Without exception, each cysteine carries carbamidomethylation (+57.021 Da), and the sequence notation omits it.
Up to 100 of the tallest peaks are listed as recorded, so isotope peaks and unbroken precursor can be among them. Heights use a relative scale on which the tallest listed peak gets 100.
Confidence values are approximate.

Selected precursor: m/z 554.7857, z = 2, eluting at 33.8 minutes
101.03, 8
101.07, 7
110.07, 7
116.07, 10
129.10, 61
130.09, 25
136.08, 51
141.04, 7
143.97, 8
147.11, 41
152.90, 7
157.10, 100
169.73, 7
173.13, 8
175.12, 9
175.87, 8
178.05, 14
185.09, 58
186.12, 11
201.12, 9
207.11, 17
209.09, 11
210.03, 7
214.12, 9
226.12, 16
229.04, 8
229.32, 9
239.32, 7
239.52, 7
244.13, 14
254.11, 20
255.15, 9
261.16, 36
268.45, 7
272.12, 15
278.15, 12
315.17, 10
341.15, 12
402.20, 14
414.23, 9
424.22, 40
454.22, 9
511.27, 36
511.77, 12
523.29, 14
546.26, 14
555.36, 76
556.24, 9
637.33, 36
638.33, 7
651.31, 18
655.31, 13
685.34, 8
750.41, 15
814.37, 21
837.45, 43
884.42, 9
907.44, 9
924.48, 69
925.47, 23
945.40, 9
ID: SPSSLNVYNK (prob. 99%)
Modifications: none | Monoisotopic mass: 1107.5560 Da | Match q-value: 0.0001 | Residues the ladder does not order: none
Labelled peaks: 129.10: y1-H2O, 130.09: y1-NH3, 136.08: imm Y, 147.11: y1, 157.10: a2, 173.13: int(SL-CO), 185.09: b2, 186.12: int(NV-CO), 201.12: int(SL), 214.12: int(NV), 244.13: a3, 254.11: b3-H2O, 261.16: y2, 272.12: b3, 315.17: int(SLN), 341.15: b4-H2O, 402.20: int(SSLN), 424.22: y3, 454.22: b5-H2O, 511.27: y9++, 511.77: y9++ iso1, 523.29: y4, 546.26: precursor-NH3++, 637.33: y5, 638.33: y5 iso1, 685.34: b7, 750.41: y6, 837.45: y7, 907.44: y8-NH3, 924.48: y8

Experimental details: Cleavage enzyme: trypsin. Mass spectrometer: Q Exactive. Fragmentation method: HCD.